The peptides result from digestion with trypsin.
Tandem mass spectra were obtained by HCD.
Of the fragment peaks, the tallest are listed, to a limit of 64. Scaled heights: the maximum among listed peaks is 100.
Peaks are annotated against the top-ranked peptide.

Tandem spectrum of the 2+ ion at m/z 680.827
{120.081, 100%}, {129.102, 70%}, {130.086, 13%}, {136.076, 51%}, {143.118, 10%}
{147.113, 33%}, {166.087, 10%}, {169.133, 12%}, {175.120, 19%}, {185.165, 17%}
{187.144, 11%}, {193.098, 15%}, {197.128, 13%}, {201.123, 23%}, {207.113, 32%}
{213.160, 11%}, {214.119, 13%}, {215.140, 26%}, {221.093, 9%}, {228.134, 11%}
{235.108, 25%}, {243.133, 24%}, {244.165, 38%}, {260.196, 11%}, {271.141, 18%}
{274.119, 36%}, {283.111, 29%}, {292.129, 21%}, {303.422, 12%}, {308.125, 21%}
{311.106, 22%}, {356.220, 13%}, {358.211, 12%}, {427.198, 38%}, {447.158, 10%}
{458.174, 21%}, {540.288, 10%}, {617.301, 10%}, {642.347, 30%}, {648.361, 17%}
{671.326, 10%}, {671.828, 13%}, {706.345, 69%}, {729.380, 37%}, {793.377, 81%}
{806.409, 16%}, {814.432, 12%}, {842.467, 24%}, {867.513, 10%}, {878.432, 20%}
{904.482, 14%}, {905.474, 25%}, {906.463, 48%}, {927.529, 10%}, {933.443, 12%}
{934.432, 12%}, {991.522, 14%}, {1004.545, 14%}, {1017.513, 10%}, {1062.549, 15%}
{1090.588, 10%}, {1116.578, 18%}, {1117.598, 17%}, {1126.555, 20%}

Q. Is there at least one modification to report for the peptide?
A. Yes (oxidation on M9).

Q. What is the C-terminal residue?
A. That is lysine (K).

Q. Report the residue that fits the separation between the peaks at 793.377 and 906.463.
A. gap=113.086; residue=leucine or isoleucine (L/I); residue mass=113.084

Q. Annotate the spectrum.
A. imm. F (120.081) | y7 (793.377) | y1-18 (129.102) | y6 (706.345) | imm. Y (136.076) | y8 (906.463) | y7-64 (729.380) | b3-18 (274.119) | y1 (147.113) | a2 (207.113) | y6-64 (642.347) | b2 (235.108) | y8-64 (842.467) | b3 (292.129) | internal SGY (308.125) | y10 (1126.555) | y10-64 (1062.549) | y1-17 (130.086) | p-18^2+ (671.828) | y2 (260.196) | internal PSM[Oxidation]D (447.158)

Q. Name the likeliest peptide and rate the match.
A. FSGYLSPSM[Oxidation]DLK - 99%

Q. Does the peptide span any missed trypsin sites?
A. Missed sites: 0.